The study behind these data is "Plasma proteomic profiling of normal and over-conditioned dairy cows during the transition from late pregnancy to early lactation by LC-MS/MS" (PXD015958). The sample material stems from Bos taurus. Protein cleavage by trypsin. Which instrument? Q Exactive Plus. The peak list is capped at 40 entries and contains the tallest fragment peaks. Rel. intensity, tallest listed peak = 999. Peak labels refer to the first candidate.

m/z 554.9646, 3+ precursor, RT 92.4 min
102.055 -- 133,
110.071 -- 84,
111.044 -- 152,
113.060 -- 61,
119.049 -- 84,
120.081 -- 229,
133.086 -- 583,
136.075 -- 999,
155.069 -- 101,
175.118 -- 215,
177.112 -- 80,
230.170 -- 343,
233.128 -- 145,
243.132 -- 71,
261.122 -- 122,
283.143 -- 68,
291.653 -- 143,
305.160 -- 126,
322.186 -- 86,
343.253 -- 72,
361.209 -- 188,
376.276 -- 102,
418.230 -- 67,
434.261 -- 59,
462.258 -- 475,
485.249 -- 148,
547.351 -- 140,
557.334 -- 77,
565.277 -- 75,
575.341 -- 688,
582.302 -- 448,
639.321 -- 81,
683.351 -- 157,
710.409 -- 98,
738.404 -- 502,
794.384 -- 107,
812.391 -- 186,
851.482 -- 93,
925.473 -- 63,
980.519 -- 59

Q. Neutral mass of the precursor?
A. That works out to 1661.872 Da: (m/z − 1.00728) × 3.

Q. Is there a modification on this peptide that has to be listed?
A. Yes. What should be reported: a TMT 6/10/11-plex tag on the N-terminus.

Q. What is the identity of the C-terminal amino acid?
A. Arginine, i.e. R.

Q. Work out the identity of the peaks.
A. y1 (175.118), y2 (322.186), y3 (485.249), y3++ (243.132), y4 (582.302), y4++ (291.653), y5 (683.351), y6 (812.391), y7 (925.473), b1 (361.209), b2 (462.258), b3 (575.341), b4 (738.404), b5 (851.482), b6 (980.519), y2-NH3 (305.160), y4-NH3 (565.277), y4-NH3++ (283.143), y6-H2O (794.384), b3-H2O (557.334), a2 (434.261), a3 (547.351), a4 (710.409), PY-CO internal (233.128), PY internal (261.122), immonium E (102.055), immonium F (120.081), immonium Y (136.075), cleaved tag (230.170)

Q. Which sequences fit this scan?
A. (tmt)-MTLYLETPYFR
Estimated probability: 99%

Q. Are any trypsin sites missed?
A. Count: 0.

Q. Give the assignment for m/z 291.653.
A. m/z 291.653 is due to y4++, that is, the last 4 residues (PYFR), charge 2+.